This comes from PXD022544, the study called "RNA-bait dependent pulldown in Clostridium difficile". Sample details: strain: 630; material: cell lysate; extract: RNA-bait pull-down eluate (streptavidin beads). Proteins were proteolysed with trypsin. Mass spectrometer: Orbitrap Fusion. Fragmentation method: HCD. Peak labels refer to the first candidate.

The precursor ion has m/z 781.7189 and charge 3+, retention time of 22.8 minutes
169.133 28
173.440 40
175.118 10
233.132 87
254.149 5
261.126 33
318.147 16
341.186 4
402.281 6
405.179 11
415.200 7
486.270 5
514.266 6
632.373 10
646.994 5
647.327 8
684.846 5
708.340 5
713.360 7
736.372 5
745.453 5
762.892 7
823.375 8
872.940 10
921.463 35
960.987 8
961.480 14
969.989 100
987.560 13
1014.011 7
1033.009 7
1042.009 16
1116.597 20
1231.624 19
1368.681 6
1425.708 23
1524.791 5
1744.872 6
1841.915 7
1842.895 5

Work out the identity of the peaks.
| m/z | ion |
|---|---|
| 175.118 | y1 +R |
| 402.281 | y3 +KV |
| 632.373 | y5 +TE |
| 745.453 | y6 +L |
| 987.560 | y9 +GGQ |
| 1116.597 | y10 +E |
| 1231.624 | y11 +D |
| 1368.681 | y12 +H |
| 684.846 | y12++ |
| 1425.708 | y13 +G |
| 713.360 | y13++ |
| 1524.791 | y14 +V |
| 762.892 | y14++ |
| 1744.872 | y16 +GY |
| 872.940 | y16++ |
| 1841.915 | y17 +P |
| 921.463 | y17++ |
| 969.989 | y18++ +P |
| 1042.009 | y20++ +GS |
| 261.126 | b2 +M[Oxidation]I |
| 318.147 | b3 +G |
| 405.179 | b4 +S |
| 960.987 | y18-H2O++ |
| 961.480 | y18-NH3++ |
| 1033.009 | y20-H2O++ |
| 254.149 | b3-CH4SO |
| 233.132 | a2 |
| 415.200 | int. PPGY |
| 514.266 | int. PPGYV |

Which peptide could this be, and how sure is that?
{"M[Oxidation]IGSPPGYVGHDEGGQLTEKVR": 0.99}